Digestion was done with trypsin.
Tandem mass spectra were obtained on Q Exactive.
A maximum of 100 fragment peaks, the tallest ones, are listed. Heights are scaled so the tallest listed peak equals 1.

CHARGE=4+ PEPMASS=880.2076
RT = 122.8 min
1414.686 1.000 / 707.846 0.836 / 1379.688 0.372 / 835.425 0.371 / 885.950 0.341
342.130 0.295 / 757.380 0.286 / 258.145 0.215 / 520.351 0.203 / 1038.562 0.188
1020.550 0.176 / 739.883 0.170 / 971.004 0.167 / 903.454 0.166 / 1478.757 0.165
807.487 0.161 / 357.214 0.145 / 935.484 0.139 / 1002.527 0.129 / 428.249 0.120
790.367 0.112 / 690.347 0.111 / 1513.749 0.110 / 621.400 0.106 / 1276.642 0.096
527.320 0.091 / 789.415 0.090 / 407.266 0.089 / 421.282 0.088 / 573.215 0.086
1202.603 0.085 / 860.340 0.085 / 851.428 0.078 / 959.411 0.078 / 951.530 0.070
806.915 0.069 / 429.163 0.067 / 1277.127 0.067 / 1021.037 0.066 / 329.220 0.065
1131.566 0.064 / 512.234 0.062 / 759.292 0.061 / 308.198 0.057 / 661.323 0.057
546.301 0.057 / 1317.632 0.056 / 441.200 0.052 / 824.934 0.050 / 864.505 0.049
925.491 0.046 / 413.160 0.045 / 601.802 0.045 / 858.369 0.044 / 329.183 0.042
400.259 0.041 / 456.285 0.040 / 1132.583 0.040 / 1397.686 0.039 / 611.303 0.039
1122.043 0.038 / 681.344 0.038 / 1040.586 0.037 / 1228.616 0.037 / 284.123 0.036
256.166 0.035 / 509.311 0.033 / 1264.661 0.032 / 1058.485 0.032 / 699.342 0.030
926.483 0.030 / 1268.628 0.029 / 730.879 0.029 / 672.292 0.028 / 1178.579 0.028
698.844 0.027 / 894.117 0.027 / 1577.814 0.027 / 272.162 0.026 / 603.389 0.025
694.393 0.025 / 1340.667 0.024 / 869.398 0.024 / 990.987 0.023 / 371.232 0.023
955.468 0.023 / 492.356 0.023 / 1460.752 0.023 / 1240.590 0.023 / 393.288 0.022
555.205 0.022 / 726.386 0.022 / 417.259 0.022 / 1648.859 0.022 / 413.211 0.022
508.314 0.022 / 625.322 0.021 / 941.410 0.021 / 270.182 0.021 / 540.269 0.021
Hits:
1) LPPIVTWGSSPEDVVAVTGVVPDAEVIEDENKR [75%]
2) PLPIVTWGSSPEDVVAVTGVVPDAEVIEDENKR [20%]
Two adjacent residues could be the other way round.
Neutral mass: 3516.801 Da
Matched peaks for the leading candidate:
- 256.166: internal GVV
- 258.145: internal VTG
- 270.182: internal VVA
- 272.162: internal AVT
- 284.123: internal PDA
- 308.198: b3
- 329.183: internal AVTG
- 342.130: internal PED
- 357.214: internal VTGV
- 371.232: internal VAVT
- 393.288: a4
- 407.266: internal PPIV
- 417.259: y3
- 421.282: b4
- 429.163: internal SPED
- 441.200: internal PEDV
- 492.356: a5
- 508.314: internal PPIVT
- 512.234: internal PDAEV
- 520.351: b5
- 540.269: internal PEDVV
- 546.301: y4
- 601.802: y10^2
- 603.389: b6-18
- 611.303: internal PEDVVA
- 621.400: b6
- 625.322: internal PDAEVI
- 661.323: y5
- 694.393: internal PPIVTW
- 698.844: y12-18^2
- 699.342: y12-18^2 13C
- 707.846: y12^2
- 757.380: y13^2
- 790.367: y6
- 806.915: y14^2
- 835.425: y15^2
- 864.505: b8
- 885.950: y16^2
- 903.454: y7
- 926.483: y17-18^2
- 935.484: y17^2
- 951.530: b9
- 971.004: y18^2
- 1002.527: y8
- 1038.562: b10
- 1131.566: y9
- 1202.603: y10
- 1264.661: b12
- 1317.632: y11
- 1379.688: b13
- 1414.686: y12
- 1460.752: b14-18
- 1478.757: b14
- 1513.749: y13
- 1577.814: b15
- 1648.859: b16